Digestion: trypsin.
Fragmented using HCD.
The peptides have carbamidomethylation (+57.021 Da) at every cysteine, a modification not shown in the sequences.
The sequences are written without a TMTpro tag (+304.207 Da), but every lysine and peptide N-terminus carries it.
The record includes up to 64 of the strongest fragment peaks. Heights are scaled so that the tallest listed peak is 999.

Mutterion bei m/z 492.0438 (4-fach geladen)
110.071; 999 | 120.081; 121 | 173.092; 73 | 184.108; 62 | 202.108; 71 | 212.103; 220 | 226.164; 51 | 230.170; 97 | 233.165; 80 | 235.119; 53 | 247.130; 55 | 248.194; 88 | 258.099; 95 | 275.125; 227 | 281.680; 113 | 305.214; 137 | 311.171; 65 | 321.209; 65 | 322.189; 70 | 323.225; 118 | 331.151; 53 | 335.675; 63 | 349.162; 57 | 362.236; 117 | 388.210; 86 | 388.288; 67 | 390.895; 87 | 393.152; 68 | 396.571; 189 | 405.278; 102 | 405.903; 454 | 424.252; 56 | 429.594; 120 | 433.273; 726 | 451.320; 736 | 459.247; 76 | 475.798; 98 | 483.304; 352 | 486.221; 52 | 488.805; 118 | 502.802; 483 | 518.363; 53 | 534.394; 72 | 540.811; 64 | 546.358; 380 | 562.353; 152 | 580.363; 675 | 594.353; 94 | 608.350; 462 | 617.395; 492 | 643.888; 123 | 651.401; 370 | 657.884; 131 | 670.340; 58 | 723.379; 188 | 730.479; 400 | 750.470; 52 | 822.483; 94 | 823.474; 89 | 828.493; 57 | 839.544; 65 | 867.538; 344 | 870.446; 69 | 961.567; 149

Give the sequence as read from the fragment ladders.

The neutral mass of the precursor (m/z 492.0438, 4+) is 1964.146 Da.

Reading the y ions from the C-terminus, with water plus a proton (19.018) as the start:
y1 451.320: +432.302 = K(+304.21)
y2 580.363: +129.043 = E
y3 651.401: +71.038 = A
y4 750.470: +99.069 = V
y6 961.567: +211.097 = maybe N + P; order not shown
Beyond the last y ion, up to the whole peptide (MH+): 1003.59 = an unresolved gap

b series | from N-terminus | start H+ (1.007):
b1 362.236: +361.229 = G with the terminal +304.21
b2 433.273: +71.037 = A
b3 546.358: +113.085 = L/I
b4 617.395: +71.037 = A
b5 730.479: +113.084 = L/I
b6 867.538: +137.059 = H

The complement of y 961.567 lies 137.06 from b 867.538: H

Partial sequence: GALALHH[211.097 Da]VAEK. I and L are not distinguished.

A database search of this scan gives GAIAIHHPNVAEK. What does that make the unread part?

211.097: PN, 211.096 by calculation
Total: 1964.145 Da calculated, 1964.146 Da from the precursor.

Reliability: 99%
Fragment annotation: 110.071: H immonium; 451.320: y1+; 433.273: b2+; 580.363: y2+; 617.395: b4+; 502.802: b7++; 608.350: b9++; 405.903: b9+++; 730.479: b5+; 546.358: b3+; 651.401: y3+; 867.538: b6+; 275.125: HH internal; 212.103: PN internal; 562.353: y2-H2O+; 961.567: y6+; 305.214: whole tag; 657.884: b10++; 362.236: b1+; 281.680: y2-H2O++; 405.278: a2+; 388.210: IHH internal; 459.247: AIHH internal; 322.189: AIH internal; 311.171: PNV internal; 839.544: a6+; 540.811: y7-H2O++; 184.108: PN-CO internal; 349.162: HPN internal; 247.130: HH-CO internal; 235.119: HP internal; 518.363: a3+; 486.221: HHPN internal; 750.470: y4+; 226.164: y1++